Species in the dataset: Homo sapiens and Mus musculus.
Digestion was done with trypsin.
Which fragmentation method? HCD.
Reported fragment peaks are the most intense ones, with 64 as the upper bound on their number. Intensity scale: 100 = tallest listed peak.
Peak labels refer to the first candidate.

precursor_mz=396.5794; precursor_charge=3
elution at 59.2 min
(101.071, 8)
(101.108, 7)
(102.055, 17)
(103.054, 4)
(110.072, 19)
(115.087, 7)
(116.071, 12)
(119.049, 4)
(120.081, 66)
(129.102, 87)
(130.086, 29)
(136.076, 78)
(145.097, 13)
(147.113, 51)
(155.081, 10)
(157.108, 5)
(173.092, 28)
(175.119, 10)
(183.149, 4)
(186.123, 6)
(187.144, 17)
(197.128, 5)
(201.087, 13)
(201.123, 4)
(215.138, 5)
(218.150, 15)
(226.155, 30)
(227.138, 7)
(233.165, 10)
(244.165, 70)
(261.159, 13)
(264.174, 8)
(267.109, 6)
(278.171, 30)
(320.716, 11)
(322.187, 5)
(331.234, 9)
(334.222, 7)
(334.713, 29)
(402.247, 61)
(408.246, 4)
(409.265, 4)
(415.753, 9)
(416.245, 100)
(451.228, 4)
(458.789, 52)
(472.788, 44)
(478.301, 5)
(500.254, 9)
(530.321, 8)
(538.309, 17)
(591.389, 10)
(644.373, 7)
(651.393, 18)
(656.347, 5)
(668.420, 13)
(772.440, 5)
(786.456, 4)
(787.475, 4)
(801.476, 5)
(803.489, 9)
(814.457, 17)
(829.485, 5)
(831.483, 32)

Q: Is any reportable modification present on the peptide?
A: No, none.

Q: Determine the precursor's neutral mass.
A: M = (m/z − 1.00728) × 3 = 1186.716 Da.

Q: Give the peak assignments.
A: K immonium (101.108), E immonium (102.055), y1-H2O (129.102), y1-NH3 (130.086), Y immonium (136.076), y1 (147.113), y2-H2O (226.155), y2-NH3 (227.138), y2 (244.165), b5++ (334.713), b6++ (416.245), b7++ (472.788), b5-NH3 (651.393), b5 (668.420), a6 (803.489), b6-NH3 (814.457), b6 (831.483)

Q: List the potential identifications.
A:
1) RLLERYIPK (confidence 98%)
Looks chimeric with: AIHEVFEVGVTSHR [z=4] - y1 (175.119), b3 (322.187), b4 (451.228), y4 (500.254), y6 (656.347)